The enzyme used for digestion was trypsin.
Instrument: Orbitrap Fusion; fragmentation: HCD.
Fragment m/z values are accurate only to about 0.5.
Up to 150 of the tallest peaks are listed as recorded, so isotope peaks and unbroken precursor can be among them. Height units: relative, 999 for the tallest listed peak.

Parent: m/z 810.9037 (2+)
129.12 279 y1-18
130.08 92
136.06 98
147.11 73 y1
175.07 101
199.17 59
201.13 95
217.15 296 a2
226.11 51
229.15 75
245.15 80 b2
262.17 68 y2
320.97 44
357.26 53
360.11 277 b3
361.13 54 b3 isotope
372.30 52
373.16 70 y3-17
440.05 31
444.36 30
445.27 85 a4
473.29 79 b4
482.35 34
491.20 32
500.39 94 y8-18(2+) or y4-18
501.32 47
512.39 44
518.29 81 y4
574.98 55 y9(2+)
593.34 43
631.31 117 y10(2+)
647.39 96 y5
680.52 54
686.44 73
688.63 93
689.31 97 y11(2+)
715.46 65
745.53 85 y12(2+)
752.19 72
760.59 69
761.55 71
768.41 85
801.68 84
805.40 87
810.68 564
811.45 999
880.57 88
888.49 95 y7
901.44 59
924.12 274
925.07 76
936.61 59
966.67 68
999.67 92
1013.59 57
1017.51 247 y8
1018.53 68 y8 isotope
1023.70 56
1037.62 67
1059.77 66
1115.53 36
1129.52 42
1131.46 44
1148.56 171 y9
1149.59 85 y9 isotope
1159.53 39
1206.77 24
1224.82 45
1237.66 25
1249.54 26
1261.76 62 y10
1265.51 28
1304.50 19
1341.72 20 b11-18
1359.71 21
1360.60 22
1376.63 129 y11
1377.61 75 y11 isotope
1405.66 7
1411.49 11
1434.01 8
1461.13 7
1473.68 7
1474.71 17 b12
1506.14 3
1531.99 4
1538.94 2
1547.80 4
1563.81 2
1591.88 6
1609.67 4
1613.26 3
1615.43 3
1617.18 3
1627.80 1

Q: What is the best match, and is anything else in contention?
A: MIDLMEQLEKQDK, near certain, 99%

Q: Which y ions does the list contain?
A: y1, y2, y4, y5, y7, y8, y9, y10, y11 and y12.

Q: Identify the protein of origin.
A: Unconventional myosin-Va (Myo5a, Q99104), residues 1410 to 1422.